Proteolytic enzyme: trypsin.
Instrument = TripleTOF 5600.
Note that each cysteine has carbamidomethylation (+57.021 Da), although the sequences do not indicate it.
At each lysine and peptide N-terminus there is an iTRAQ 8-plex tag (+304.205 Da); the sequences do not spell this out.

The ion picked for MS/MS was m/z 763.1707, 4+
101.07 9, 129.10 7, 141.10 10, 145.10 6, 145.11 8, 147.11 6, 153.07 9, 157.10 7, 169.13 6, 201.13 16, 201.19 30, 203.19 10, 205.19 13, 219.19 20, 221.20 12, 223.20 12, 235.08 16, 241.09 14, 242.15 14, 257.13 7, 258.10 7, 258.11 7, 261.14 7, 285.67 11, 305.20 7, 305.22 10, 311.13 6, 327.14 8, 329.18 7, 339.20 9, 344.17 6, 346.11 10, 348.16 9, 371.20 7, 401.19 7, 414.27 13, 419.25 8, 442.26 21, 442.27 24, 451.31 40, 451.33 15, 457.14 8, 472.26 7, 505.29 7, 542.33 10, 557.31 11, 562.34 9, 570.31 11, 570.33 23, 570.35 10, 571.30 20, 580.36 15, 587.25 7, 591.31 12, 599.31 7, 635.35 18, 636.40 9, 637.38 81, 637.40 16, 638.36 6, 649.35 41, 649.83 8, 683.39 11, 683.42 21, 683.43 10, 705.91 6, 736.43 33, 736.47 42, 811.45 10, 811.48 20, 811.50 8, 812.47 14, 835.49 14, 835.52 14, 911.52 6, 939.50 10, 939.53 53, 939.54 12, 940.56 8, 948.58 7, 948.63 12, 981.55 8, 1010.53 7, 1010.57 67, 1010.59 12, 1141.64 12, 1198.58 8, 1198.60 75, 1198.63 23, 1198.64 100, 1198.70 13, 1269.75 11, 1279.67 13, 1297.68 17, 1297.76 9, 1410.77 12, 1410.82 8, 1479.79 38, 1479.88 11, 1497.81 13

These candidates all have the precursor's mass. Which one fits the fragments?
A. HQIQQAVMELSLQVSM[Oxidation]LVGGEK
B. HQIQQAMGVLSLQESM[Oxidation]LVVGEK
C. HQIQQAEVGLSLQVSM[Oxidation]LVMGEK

Select B (HQIQQAMGVLSLQESM[Oxidation]LVVGEK). Matched b and y ions by option: 10 for A, 18 for B and 12 for C.

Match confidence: firm
Peaks accounted for:
ion	m/z
b2²⁺	285.67
int SLQ	329.18
int SM[Oxidation]L	348.16
a1	414.27
b1	442.27
y1	451.31
a2	542.33
y2-H2O	562.34
b2	570.33
b7²⁺	571.30
y2	580.36
b8-NH3²⁺	591.31
y3	637.38
b9²⁺	649.35
b3	683.42
b10²⁺	705.91
y12-H2O²⁺	811.45
b4	811.48
b4 iso1	812.47
y5	835.52
b5	939.54
b6	1010.57
b8	1198.63
b9-H2O	1279.67
b9	1297.68
b10	1410.77
b11-H2O	1479.79
b11	1497.81